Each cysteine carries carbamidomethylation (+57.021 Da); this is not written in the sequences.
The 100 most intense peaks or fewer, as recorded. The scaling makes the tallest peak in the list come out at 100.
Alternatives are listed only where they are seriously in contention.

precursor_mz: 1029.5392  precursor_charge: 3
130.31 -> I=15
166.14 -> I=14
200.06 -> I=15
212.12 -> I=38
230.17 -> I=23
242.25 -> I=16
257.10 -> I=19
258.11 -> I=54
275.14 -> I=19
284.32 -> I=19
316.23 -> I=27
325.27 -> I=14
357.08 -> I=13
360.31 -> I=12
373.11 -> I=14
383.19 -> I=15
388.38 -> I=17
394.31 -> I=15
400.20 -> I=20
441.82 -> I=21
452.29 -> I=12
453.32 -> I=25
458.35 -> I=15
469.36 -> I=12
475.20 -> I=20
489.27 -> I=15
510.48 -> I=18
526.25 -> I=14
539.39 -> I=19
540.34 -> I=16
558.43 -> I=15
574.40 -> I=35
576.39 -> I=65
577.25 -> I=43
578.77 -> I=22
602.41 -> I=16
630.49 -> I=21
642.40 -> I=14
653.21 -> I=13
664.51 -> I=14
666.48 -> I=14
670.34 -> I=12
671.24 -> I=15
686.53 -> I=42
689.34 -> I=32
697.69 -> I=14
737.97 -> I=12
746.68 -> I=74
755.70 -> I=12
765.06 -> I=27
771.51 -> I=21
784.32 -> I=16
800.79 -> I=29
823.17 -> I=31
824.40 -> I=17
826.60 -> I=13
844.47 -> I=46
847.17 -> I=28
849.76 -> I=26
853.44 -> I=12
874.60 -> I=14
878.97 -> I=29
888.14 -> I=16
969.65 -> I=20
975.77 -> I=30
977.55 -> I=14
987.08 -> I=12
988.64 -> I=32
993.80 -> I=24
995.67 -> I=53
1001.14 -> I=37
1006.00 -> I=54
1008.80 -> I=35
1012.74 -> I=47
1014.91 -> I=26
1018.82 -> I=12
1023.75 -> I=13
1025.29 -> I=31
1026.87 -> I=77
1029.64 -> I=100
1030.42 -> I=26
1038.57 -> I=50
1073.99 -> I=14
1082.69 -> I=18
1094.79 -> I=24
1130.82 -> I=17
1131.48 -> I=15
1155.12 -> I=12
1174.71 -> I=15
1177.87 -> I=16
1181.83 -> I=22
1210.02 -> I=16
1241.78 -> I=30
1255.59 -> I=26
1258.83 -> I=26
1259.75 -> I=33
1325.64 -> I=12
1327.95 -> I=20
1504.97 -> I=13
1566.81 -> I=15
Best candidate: SGDLNSLLDSISNGIQTIQAANQGITSIQK
Posterior probability: 90%
PTMs: none; Formula: C129H220N38O49; Precursor error: +2.1 ppm; Share of listed intensity explained: 23%; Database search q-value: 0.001; Observed mass: 3085.596 Da
What each peak is: 275.14: y2+ +QK, 388.38: y3+ +I, 475.20: y4+ +S, 576.39: y5+ +T, 689.34: y6+ +I, 746.68: y7+ +G, 874.60: y8+ +Q, 988.64: y9+ +N, 1130.82: y11+ +AA, 1258.83: y12+ +Q, 686.53: y13++ +I, 373.11: b4+, 574.40: b6+ +NS, 1014.91: b20++, 242.25: b3-H2O+, 469.36: b5-H2O+, 670.34: b7-NH3+, 849.76: b17-H2O++, 1174.71: a12+, 458.35: y4-NH3+ or b9++, 558.43: y5-H2O+ or b11++, 1023.75: prec-H2O+++

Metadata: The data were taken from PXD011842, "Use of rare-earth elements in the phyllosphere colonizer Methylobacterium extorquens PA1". Sample source (organism): Methylorubrum extorquens PA1. Protein digestion was performed with trypsin. Run on Orbitrap Fusion, fragmented with HCD. Fragments were measured at unit resolution, so match them within 0.5 m/z.